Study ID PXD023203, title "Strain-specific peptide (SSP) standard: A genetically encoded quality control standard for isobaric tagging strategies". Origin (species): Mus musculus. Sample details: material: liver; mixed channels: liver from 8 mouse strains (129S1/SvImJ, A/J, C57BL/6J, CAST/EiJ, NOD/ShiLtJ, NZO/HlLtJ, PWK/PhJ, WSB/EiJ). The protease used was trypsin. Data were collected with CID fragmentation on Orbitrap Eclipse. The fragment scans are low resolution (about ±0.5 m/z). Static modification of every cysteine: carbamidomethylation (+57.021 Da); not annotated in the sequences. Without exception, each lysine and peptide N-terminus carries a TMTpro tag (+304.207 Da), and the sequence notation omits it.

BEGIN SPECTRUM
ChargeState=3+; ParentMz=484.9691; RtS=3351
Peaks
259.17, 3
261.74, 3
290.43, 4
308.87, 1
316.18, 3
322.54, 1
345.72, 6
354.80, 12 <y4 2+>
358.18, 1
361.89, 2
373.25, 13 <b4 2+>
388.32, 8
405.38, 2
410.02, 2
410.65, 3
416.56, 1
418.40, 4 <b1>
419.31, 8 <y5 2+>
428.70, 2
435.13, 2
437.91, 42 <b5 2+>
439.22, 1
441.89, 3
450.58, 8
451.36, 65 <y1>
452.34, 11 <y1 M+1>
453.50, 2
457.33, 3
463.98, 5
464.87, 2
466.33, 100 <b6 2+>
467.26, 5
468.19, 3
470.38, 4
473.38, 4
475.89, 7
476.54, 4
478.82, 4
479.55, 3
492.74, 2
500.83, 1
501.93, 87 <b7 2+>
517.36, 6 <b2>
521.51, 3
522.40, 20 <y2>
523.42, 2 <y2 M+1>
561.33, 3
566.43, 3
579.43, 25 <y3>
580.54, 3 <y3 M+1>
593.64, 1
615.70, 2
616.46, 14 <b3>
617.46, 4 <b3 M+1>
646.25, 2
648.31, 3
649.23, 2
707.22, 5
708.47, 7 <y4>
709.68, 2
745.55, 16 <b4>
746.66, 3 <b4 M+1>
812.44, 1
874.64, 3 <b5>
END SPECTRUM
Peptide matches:
1) IVVEEGAK	firm
Mods: only the fixed ones | Explained intensity: 77% | Bond coverage: 7 of 7 | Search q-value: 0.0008 | From protein: Pyruvate dehydrogenase protein X component, mitochondrial (Pdhx, Q8BKZ9) | Position in protein: 113-120 | Organism: Mus musculus | Measured neutral mass: 1451.885 Da | Order taken from the database: none